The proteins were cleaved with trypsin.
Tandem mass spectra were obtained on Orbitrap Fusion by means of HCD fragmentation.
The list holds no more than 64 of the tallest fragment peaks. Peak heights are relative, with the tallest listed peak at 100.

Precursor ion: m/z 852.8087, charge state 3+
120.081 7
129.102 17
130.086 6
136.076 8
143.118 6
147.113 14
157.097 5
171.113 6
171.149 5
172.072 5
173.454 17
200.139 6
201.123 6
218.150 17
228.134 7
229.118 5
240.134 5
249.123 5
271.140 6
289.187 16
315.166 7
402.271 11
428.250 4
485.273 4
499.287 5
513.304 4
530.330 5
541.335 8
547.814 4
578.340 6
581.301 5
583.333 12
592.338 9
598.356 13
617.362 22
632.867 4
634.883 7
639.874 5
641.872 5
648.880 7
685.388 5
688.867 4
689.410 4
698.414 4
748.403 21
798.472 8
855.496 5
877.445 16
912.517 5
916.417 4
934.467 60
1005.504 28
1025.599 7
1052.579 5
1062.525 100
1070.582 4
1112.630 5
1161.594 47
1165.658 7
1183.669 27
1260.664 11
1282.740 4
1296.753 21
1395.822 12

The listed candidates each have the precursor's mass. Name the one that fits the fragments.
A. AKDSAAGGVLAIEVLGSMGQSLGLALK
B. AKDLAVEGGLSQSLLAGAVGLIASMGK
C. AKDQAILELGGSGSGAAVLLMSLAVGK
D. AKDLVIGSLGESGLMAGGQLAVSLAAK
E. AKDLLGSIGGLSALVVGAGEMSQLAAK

Pick E, AKDLLGSIGGLSALVVGAGEMSQLAAK. Number of matched b and y ions: 3 for A, 6 for B, 3 for C, 7 for D and 32 for E.

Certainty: 0.99
Peak assignments: [(1062.525, "y_11"), (934.467, "y_9"), (1161.594, "y_12"), (1005.504, "y_10"), (1183.669, "b_13"), (617.362, "y_6"), (748.403, "y_7"), (1296.753, "b_14"), (129.102, "y_1-H2O"), (218.150, "y_2"), (289.187, "y_3"), (877.445, "y_8"), (147.113, "y_1"), (598.356, "b_6"), (1395.822, "b_15"), (583.333, "b_13-H2O 2+"), (402.271, "y_4"), (1260.664, "y_13"), (592.338, "b_13 2+"), (541.335, "b_5"), (798.472, "b_8"), (228.134, "IGG internal"), (1025.599, "b_11"), (1165.658, "b_13-H2O"), (315.166, "b_3"), (648.880, "b_14 2+"), (143.118, "LG-CO internal"), (200.139, "b_2"), (201.123, "y_2-NH3"), (171.113, "LG internal"), (130.086, "y_1-NH3"), (685.388, "b_7"), (912.517, "b_10"), (581.301, "y_12 2+"), (530.330, "y_5"), (639.874, "b_14-H2O 2+"), (1112.630, "b_12"), (157.097, "VG internal"), (229.118, "DL internal"), (855.496, "b_9"), (547.814, "b_12-H2O 2+"), (698.414, "b_15 2+"), (513.304, "b_11 2+"), (689.410, "b_15-H2O 2+"), (428.250, "b_4")]